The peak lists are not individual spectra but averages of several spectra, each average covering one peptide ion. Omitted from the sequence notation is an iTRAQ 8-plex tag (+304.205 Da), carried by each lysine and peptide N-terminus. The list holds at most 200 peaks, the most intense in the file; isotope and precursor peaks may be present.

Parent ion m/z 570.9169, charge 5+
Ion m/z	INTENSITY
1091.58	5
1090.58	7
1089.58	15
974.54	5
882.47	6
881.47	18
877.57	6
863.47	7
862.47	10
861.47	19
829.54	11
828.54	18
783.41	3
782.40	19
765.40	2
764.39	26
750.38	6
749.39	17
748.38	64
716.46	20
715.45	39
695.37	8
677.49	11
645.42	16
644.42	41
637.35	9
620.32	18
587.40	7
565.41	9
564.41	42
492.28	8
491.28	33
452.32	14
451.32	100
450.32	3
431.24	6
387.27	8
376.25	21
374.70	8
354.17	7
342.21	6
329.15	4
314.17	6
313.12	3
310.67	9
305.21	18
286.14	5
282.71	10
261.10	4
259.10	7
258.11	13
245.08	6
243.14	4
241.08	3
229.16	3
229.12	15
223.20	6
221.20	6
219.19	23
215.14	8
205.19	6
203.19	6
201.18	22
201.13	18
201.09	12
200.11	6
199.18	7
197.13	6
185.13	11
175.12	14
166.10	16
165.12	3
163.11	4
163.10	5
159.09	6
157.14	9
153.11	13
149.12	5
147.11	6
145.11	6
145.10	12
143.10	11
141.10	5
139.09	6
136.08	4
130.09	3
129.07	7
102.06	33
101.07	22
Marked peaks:
451.32,y1
564.41,y2
282.71,y2++
677.49,y3
877.57,y5
376.25,b1
491.28,b2
620.32,b3
748.38,b4
861.47,b5
974.54,b6
1089.58,b7
286.14,int(DIG)
314.17,int(ELA)
329.15,int(AQE)
342.21,int(ILD)
101.07,immonium Q
102.06,immonium E
305.21,tag ion
452.32,y1 iso1
492.28,b2 iso1
565.41,y2 iso1
749.39,b4 iso1
750.38,b4 iso2
862.47,b5 iso1
863.47,b5 iso2
1090.58,b7 iso1
1091.58,b7 iso2
Top candidate: ADEQILDIGDASAQELAEILK, near certain
Modified residues: only the fixed ones | Molecular formula: C110[13C]14H208N30[15N]2O43 | Monoisotopic mass: 2849.5483 Da | Intensity explained: 46% | Bond coverage: 11 of 20 | Source protein: Phosphoglycerate kinase (pgk, P0A799) | Residues: 279-299

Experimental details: This sample is of Escherichia coli origin. Fragmentation used: HCD.